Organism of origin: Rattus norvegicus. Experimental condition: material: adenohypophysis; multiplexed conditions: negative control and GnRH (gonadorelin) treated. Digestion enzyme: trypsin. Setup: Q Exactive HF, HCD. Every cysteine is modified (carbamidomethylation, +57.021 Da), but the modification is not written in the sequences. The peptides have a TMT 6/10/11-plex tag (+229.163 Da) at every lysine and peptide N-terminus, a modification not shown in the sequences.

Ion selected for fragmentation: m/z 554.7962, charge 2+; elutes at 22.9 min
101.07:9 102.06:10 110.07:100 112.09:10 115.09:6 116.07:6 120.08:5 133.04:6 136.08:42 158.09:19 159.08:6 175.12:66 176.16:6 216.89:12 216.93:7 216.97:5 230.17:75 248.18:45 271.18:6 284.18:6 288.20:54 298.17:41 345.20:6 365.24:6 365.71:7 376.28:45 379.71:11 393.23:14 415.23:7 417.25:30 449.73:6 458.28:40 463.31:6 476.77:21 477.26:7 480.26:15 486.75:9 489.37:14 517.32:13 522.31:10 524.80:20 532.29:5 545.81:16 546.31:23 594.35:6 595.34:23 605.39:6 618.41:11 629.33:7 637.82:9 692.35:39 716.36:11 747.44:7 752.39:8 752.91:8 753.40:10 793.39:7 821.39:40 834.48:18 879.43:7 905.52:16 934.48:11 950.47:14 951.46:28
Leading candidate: YSPDELR
Assignment confidence: strong
Close rivals: n/a
Modifications: only the fixed ones | Elemental formula: C46[13C]4H78N11[15N]O16 | Calculated mass: 1107.5763 Da | Explained intensity: 40% | Bonds covered: 5 of 6 | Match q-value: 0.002 | Order taken from the database: P3-D4
Explained peaks:
- 230.17: tag ion
- 175.12: y1
- 288.20: y2
- 136.08: imm Y
- 821.39: b5
- 692.35: b4
- 417.25: y3
- 158.09: y1-NH3
- 480.26: b2
- 393.23: b1
- 934.48: b6
- 716.36: y6
- 102.06: imm E
- 112.09: imm R-NH3
- 793.39: a5
- 629.33: y5
- 365.24: a1
- 271.18: y2-NH3